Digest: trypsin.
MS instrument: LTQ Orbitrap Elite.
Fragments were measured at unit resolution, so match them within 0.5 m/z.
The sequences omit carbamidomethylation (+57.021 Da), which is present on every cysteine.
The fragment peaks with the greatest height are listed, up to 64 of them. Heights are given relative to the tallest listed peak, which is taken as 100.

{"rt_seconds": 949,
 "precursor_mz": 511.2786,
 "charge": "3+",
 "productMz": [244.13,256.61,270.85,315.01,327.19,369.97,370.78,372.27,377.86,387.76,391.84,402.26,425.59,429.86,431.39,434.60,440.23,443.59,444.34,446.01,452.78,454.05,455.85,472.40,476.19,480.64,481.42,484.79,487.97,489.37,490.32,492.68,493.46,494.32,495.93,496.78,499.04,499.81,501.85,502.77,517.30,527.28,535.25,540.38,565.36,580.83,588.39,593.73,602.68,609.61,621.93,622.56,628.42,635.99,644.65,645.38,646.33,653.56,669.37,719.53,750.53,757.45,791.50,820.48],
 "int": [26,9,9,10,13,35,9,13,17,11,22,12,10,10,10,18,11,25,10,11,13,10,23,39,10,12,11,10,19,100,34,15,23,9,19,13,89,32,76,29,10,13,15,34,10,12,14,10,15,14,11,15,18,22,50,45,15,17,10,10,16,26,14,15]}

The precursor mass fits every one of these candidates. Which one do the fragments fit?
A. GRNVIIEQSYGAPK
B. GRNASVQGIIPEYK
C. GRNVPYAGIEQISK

It's A: GRNVIIEQSYGAPK.

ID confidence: very strong, 99%
Peak annotations:
b12 2+	644.65
b5	540.38
y2	244.13
b8 2+	455.85
b7 2+	391.84
b6	653.56
y7	750.53
y5	535.25
y6	622.56
b11 2+	609.61
y4	372.27
b10 2+	580.83
y8 2+	440.23
b5 2+	270.85